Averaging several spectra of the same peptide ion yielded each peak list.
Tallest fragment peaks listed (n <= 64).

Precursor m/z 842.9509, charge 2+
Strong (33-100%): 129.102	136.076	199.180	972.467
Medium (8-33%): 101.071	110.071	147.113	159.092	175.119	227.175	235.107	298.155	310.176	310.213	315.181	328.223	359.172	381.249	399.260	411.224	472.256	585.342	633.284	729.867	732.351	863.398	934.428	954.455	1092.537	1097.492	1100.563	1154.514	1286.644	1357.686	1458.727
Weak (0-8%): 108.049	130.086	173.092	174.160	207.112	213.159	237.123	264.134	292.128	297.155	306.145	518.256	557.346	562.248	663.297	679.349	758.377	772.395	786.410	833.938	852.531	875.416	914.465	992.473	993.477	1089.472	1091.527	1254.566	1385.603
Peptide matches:
* IITAWKPSTFETYK, probability 0.99
Modified residues: none
Chemical formula: C81H121N17O22
Calculated mass: 1683.8872 Da
Intensity explained: 68%
Bonds covered: 10 of 13
Residues whose order the peaks leave open: S8-E11
Explained peaks: [(972.47, "y_8"), (199.18, "a_2"), (129.10, "y_1-H2O"), (136.08, "Imm-Y"), (227.18, "b_2"), (1100.56, "y_9"), (381.25, "b_4-H2O"), (159.09, "Imm-W"), (729.87, "y_12 2+"), (328.22, "b_3"), (315.18, "int(WK)"), (1286.64, "y_10"), (147.11, "y_1"), (399.26, "b_4"), (1458.73, "y_12"), (310.21, "b_3-H2O"), (310.18, "y_2"), (359.17, "int(TAW)"), (411.22, "y_3"), (472.26, "int(ITAW)"), (954.46, "y_8-H2O"), (585.34, "b_5"), (1357.69, "y_11"), (130.09, "y_1-NH3"), (557.35, "a_5"), (786.41, "y_13 2+"), (833.94, "parent-H2O 2+"), (679.35, "y_11 2+"), (173.09, "int(TA)"), (663.30, "int(PSTFET)"), (875.42, "y_7"), (562.25, "int(PSTFE)")]

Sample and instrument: The analysed material came from Escherichia coli. The experiment used HCD for fragmentation.